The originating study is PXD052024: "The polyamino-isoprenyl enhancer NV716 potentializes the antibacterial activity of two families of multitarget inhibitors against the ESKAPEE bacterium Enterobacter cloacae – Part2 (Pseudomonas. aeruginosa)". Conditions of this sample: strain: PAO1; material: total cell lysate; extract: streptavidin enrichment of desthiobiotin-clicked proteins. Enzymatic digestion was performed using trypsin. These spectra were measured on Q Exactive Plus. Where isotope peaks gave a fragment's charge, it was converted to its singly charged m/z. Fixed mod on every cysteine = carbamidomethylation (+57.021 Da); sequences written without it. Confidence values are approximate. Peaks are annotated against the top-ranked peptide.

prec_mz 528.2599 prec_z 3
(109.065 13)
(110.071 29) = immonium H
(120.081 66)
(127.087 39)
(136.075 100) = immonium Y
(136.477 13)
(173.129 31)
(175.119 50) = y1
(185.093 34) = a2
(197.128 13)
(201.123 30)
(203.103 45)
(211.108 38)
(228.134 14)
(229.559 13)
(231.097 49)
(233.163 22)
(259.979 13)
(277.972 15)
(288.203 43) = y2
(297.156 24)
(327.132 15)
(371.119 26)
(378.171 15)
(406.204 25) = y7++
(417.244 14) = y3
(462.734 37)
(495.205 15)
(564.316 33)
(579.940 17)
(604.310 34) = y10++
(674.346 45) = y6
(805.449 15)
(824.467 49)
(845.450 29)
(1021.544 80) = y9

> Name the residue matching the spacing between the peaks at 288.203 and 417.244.
The gap comes to 129.041. The residue that fits is glutamate (E), residue mass 129.043.

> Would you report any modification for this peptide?
Modifications to report: none.

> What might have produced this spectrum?
DPYWPLHAADELR - 99%

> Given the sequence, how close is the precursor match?
Using the theoretical m/z of 528.2598, one obtains an error of +0.2 ppm.

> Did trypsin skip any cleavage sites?
Zero missed sites.

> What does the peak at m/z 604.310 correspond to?
The identity of the m/z 604.310 peak is y10++: the last 10 residues (WPLHAADELR), charge 2+.

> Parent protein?
Oxidoreductase (GNQ48_05810, A0A233T453), residues 329 to 341; it is shared, with other genes numbering 9.